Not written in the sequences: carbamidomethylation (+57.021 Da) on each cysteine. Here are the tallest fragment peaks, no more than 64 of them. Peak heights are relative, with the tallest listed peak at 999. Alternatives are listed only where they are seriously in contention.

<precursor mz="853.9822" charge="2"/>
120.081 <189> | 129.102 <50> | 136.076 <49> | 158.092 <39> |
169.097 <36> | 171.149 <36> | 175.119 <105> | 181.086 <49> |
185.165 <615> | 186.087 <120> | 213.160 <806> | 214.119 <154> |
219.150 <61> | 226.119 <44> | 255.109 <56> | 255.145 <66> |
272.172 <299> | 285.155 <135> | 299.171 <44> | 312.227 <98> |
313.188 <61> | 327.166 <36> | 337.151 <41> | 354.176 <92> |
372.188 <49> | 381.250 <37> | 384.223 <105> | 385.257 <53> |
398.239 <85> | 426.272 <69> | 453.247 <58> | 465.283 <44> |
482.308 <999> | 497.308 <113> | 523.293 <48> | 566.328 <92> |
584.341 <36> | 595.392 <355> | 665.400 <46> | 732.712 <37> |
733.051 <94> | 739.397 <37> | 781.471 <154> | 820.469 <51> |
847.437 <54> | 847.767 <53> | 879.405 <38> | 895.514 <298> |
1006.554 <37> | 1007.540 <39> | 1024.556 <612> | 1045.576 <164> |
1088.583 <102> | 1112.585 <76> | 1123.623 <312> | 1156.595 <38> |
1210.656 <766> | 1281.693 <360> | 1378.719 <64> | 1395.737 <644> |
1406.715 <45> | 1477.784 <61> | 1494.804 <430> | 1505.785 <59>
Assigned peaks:
* 482.308 = y4
* 213.160 = b2
* 1210.656 = y10
* 1395.737 = y12
* 185.165 = a2
* 1024.556 = y8
* 1494.804 = y13
* 1281.693 = y11
* 595.392 = y5
* 1123.623 = y9
* 272.172 = y2
* 895.514 = y7
* 781.471 = y6
* 214.119 = VN internal
* 285.155 = VNA internal
* 186.087 = NA internal
* 497.308 = b5
* 175.119 = y1
* 384.223 = VVNA internal
* 312.227 = b3
* 566.328 = b6-H2O
* 426.272 = b4
* 255.145 = y2-NH3
* 1378.719 = y12-NH3
* 313.188 = VVN internal
* 1477.784 = y13-NH3
* 385.257 = y3
* 372.188 = VNAS internal
* 665.400 = b7-H2O
* 465.283 = y4-NH3
* 158.092 = y1-NH3
* 739.397 = y13-NH3^2+
* 1006.554 = y8-H2O
* 584.341 = b6
Match: IVVNASVENWLPLPR [good]; VIVNASVENWLPLPR [speculative]
More than one sequence is compatible with the scan.
Elemental formula: C79H127N21O21
Theoretical neutral mass: 1705.9515 Da
Precursor mass error: -1.0 ppm
Intensity explained: 82%
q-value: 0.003
Neutral mass: 1705.950 Da

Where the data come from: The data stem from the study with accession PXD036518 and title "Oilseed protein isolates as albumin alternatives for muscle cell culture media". The peptides come from proteins digested with trypsin. Spectra were acquired by HCD fragmentation; the instrument was Orbitrap Exploris 480.